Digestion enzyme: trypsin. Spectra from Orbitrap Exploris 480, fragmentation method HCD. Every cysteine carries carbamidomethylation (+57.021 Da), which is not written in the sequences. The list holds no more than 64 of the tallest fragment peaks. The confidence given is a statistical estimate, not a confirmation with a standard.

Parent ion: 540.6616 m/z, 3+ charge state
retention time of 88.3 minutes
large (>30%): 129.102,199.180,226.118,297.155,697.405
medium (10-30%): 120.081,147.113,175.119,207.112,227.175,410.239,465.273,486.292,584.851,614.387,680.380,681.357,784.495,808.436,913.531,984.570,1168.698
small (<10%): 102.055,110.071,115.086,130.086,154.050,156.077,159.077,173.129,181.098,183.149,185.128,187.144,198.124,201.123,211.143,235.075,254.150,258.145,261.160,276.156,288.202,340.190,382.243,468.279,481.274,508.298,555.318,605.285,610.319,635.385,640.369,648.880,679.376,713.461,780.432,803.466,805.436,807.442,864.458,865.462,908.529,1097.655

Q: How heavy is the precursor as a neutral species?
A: Neutral mass: 1618.963 Da; formula: (m/z − 1.00728) × 3.

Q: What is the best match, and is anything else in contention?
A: IIPQALAEAVKPIEK, confident

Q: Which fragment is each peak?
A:
- y(1), 147.113
- y(2), 276.156
- y(4), 486.292
- y(5), 614.387
- y(6), 713.461
- y(7), 784.495
- y(8), 913.531
- y(9), 984.570
- y(10), 1097.655
- y(11), 1168.698
- y(11)^2, 584.851
- y(12)^2, 648.880
- y(13)^2, 697.405
- y(13)^3, 465.273
- b(2), 227.175
- y(1)-H2O, 129.102
- y(1)-NH3, 130.086
- y(2)-H2O, 258.145
- y(4)-H2O, 468.279
- y(12)-NH3^2, 640.369
- a(2), 199.180
- int IP-CO, 183.149
- int AL, 185.128
- int PQ-CO, 198.124
- int IP, 211.143
- int PQ, 226.118
- int PQA, 297.155
- int IPQA, 410.239
- int PQALA, 481.274
- int PQALAE, 610.319
- imm(E), 102.055